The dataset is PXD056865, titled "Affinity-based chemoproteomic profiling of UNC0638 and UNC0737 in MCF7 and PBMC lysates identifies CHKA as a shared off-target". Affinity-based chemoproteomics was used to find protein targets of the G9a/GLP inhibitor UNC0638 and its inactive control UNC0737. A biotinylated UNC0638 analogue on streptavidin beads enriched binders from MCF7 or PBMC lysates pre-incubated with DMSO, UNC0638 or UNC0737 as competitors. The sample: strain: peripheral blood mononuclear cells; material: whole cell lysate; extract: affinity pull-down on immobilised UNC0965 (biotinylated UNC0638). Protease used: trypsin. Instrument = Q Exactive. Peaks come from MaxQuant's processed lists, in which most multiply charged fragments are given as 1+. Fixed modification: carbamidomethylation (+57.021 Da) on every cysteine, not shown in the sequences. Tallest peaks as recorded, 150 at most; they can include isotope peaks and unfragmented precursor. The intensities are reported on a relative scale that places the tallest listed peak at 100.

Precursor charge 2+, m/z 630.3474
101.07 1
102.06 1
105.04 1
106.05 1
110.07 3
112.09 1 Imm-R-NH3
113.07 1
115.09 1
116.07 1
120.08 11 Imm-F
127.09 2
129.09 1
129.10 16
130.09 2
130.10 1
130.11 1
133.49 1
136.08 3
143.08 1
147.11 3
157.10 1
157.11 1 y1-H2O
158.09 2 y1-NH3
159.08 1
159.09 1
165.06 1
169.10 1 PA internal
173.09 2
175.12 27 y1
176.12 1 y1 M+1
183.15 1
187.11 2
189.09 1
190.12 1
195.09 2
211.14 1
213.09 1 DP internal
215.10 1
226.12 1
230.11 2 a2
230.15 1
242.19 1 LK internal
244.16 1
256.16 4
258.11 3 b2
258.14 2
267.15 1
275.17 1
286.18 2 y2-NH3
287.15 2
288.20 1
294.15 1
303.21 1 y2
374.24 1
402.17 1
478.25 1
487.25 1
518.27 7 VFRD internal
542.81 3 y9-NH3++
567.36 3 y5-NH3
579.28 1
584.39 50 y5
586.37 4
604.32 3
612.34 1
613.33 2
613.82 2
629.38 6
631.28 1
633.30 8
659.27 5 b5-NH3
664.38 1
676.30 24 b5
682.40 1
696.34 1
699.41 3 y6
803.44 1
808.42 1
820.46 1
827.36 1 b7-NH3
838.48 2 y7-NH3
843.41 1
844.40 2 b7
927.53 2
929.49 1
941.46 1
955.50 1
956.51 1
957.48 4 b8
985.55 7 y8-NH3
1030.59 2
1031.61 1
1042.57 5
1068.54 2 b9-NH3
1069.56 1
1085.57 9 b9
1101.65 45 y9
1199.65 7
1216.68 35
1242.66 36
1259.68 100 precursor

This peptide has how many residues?
10 residues.

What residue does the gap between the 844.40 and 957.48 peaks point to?
The observed gap, 113.08, agrees with the residue mass of leucine or isoleucine (L/I), 113.08.

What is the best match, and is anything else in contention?
(+43.01)-DVFRDPALKR
Probability: 85%
Other possibilities: none of these (15%)

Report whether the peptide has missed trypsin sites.
2 skipped, after R4 and K9.

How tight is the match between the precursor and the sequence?
The calculated value is m/z 630.3464, and the resulting error is +1.6 ppm.

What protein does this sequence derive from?
Large ribosomal subunit protein eL27 (RPL27, P61353), residues 99 to 108.

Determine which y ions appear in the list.
y1, y2, y5, y6 and y9.